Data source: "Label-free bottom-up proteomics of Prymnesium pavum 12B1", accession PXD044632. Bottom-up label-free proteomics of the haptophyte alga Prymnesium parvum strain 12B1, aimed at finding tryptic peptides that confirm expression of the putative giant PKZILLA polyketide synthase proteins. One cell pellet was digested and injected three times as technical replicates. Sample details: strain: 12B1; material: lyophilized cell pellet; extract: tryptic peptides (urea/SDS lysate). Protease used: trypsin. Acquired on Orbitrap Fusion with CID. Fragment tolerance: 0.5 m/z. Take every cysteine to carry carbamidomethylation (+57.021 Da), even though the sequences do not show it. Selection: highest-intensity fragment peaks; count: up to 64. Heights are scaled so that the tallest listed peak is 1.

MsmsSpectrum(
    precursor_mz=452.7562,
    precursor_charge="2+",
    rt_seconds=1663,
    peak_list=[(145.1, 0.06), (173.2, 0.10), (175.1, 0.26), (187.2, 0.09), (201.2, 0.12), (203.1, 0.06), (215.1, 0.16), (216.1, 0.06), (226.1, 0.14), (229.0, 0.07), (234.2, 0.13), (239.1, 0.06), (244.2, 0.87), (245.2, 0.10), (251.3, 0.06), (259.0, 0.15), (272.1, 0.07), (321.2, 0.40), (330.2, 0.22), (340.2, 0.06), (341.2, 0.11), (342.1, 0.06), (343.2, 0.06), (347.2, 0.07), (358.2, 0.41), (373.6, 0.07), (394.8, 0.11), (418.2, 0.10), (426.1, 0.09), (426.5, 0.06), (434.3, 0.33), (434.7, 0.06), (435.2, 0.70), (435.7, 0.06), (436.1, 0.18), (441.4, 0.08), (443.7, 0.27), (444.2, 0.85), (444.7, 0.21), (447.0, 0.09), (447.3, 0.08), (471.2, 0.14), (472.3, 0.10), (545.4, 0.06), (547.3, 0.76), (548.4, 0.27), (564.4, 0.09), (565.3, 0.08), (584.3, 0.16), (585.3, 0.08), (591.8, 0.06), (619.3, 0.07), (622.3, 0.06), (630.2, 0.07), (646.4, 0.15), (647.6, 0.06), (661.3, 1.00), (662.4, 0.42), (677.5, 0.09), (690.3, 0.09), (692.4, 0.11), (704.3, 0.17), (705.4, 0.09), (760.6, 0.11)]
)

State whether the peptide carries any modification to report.
Nope.

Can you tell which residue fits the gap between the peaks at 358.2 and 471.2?
Delta = 113.0; match: leucine or isoleucine (L/I) (residue mass 113.1).

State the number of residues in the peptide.
A total of 9 residues.

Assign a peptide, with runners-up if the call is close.
SGNVILSSK - 0.98

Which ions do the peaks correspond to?
234.2 (y2), 321.2 (y3), 434.3 (y4), 547.3 (y5), 646.4 (y6), 760.6 (y7), 145.1 (b2), 259.0 (b3), 358.2 (b4), 471.2 (b5), 584.3 (b6), 340.2 (b4-18), 341.2 (b4-17), 330.2 (a4), 444.2 (prec-18^2+), 548.4 (y5 isotope), 585.3 (b6 isotope), 647.6 (y6 isotope)

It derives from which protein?
H(+)-exporting diphosphatase (AB1Y20_021590, A0AB34JM15), residues 302 to 310.